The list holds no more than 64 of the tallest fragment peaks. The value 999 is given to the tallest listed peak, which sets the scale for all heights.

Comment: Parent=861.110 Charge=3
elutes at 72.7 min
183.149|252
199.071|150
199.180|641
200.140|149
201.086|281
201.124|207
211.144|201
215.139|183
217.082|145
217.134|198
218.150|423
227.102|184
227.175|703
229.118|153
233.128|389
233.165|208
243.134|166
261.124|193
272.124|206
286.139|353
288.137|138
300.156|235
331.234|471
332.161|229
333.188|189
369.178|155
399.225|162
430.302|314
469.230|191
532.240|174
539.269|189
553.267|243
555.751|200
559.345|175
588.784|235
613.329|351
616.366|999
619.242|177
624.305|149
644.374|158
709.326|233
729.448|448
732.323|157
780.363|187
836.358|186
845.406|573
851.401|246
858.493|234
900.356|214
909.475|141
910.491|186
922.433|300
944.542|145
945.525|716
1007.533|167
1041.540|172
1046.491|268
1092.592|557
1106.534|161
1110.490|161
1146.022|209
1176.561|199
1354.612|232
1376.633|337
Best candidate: ILIDENM[Oxidation]PYAAELFSELGEVIAK
ID confidence: 0.99
Molecular formula: C117H185N25O38S
Bonds covered: 13 of 22
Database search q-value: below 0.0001
Order taken from the database: I3-M7, P8-A10, A11-E12, A22-K23
Explained peaks: 199.071 (int. SE-H2O) | 199.180 (a2) | 200.140 (y2-H2O) | 201.086 (int. AE) | 201.124 (y2-NH3) | 215.139 (int. EL-CO) | 217.082 (int. SE) | 218.150 (y2) | 227.175 (b2) | 229.118 (int. ID) | 233.128 (int. PY-CO) | 243.134 (int. EL) | 261.124 (int. PY) | 272.124 (int. AAE) | 286.139 (int. GEV) | 300.156 (int. ELG) | 331.234 (y3) | 332.161 (int. PYA) | 399.225 (int. LGEV) | 430.302 (y4) | 532.240 (int. PYAAE) | 559.345 (y5) | 616.366 (y6) | 729.448 (y7) | 845.406 (b7) | 858.493 (y8) | 945.525 (y9) | 1092.592 (y10) | 1176.561 (b10) | 1376.633 (b12)

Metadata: Organism: Aliivibrio salmonicida LFI1238. The study tests whether the fish pathogen Aliivibrio salmonicida LFI1238 can degrade and use chitin despite gene decay in its chitinolytic pathway. Proteomics was done on cultures grown on beta-chitin as the sole carbon source, split into supernatant, cell pellet and substrate-bound fractions, to detect the chitinase and lytic polysaccharide monooxygenases. Sample conditions: strain: LFI1238; medium: minimal medium with 1% beta-chitin as sole carbon source; time: mid-exponential phase. Protease: trypsin. Fragmentation: HCD; instrument: Q Exactive.